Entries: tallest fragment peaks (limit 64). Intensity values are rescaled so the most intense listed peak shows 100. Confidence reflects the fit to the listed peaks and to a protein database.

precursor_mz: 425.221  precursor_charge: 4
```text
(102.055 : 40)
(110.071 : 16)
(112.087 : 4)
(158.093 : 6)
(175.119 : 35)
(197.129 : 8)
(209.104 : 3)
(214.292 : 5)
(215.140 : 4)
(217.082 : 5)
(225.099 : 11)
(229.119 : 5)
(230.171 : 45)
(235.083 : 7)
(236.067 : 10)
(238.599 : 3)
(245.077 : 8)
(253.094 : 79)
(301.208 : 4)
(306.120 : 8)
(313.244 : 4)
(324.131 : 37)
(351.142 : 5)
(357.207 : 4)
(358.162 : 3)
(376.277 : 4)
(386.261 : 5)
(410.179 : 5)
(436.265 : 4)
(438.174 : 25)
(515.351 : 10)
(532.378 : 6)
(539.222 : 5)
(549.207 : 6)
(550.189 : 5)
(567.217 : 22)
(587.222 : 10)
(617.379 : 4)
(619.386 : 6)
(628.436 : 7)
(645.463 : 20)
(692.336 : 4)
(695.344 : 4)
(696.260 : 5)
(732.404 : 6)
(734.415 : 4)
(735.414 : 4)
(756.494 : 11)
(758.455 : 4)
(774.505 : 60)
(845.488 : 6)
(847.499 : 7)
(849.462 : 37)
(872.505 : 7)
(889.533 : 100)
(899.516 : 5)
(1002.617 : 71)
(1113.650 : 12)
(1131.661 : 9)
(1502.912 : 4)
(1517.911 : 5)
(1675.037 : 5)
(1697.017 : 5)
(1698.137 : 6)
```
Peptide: DHANEELDELK[+229.1629]R, 0.98
Bond coverage: 10 of 11
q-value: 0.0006
From protein: Golgin subfamily B member 1 (GOLGB1, Q14789)
Residues: 2748-2759
Taxon: Homo sapiens
Measured neutral mass: 1696.855 Da
Order not shown by the fragments: D1-H2
Ion assignments: 175.119 -> y1, 532.378 -> y2, 645.463 -> y3, 774.505 -> y4, 889.533 -> y5, 1002.617 -> y6, 1131.661 -> y7, 253.094 -> b2, 324.131 -> b3, 438.174 -> b4, 567.217 -> b5, 696.260 -> b6, 158.093 -> y1-NH3, 515.351 -> y2-NH3, 628.436 -> y3-NH3, 756.494 -> y4-H2O, 872.505 -> y5-NH3, 436.265 -> y5-H2O^2+, 1113.650 -> y7-H2O, 235.083 -> b2-H2O, 306.120 -> b3-H2O, 549.207 -> b5-H2O, 550.189 -> b5-NH3, 225.099 -> a2, 410.179 -> a4, 539.222 -> a5, 209.104 -> internal HA, 217.082 -> internal DE-CO, 229.119 -> internal LD, 245.077 -> internal DE, 358.162 -> internal ELD, 102.055 -> E immonium, 110.071 -> H immonium, 112.087 -> R-NH3 immonium, 230.171 -> intact tag

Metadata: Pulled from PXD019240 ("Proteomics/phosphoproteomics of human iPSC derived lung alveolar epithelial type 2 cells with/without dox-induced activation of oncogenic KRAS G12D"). Sample origin: Homo sapiens. Sample conditions: strain: iPSC line with NKX2-1 GFP and SFTPC tdTomato reporters; material: iPSC-derived alveolar epithelial type 2 cells; genotype: doxycycline-inducible KRAS G12D in AAVS1; extract: whole proteome; tmt mix: doxycycline vs vehicle. Digestion was done with trypsin. MS/MS acquired on Q Exactive HF-X. Fragments with a clear isotope pattern were recalculated as singly charged ions.